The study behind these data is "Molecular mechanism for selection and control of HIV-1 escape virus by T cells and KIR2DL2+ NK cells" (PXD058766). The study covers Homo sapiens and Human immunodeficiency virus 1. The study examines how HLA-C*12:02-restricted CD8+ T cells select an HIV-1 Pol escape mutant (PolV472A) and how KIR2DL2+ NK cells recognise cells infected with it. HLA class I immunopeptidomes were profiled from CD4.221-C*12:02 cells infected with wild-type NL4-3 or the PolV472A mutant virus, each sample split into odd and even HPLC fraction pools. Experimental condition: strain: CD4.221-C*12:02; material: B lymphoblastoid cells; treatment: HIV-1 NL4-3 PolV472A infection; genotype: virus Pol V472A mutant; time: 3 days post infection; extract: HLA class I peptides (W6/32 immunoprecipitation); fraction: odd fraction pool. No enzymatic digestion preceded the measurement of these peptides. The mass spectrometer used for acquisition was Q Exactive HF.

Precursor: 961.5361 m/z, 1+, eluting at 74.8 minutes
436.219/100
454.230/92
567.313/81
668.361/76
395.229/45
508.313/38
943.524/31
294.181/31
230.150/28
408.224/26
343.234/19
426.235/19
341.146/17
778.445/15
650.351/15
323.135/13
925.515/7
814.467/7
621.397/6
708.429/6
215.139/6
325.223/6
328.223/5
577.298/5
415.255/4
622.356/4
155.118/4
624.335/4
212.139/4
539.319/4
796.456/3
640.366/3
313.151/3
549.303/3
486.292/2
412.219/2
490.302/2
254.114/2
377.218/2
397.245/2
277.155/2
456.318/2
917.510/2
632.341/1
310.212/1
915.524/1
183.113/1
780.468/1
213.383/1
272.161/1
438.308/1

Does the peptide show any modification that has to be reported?
Yes, the following: cyclisation to pyroglutamate on the N-terminus.

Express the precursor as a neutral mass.
Evaluating 1 × (m/z − 1.00728) gives 960.529 Da.

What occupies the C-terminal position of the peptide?
Phenylalanine, symbol F.

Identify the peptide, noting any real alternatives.
(-17.03)-QAASILTKF (99%)

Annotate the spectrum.
294.181 -> y2+; 395.229 -> y3+; 508.313 -> y4+; 621.397 -> y5+; 708.429 -> y6+; 254.114 -> b3+; 341.146 -> b4+; 454.230 -> b5+; 567.313 -> b6+; 668.361 -> b7+; 796.456 -> b8+; 377.218 -> y3-H2O+; 490.302 -> y4-H2O+; 323.135 -> b4-H2O+; 436.219 -> b5-H2O+; 549.303 -> b6-H2O+; 650.351 -> b7-H2O+; 778.445 -> b8-H2O+; 313.151 -> a4+; 426.235 -> a5+; 539.319 -> a6+; 640.366 -> a7+; 943.524 -> parent-H2O+; 212.139 -> int TK-H2O; 215.139 -> int LT; 230.150 -> int TK; 272.161 -> int ASI; 310.212 -> int ILT-H2O; 325.223 -> int LTK-H2O; 328.223 -> int ILT; 343.234 -> int LTK; 415.255 -> int SILT; 456.318 -> int ILTK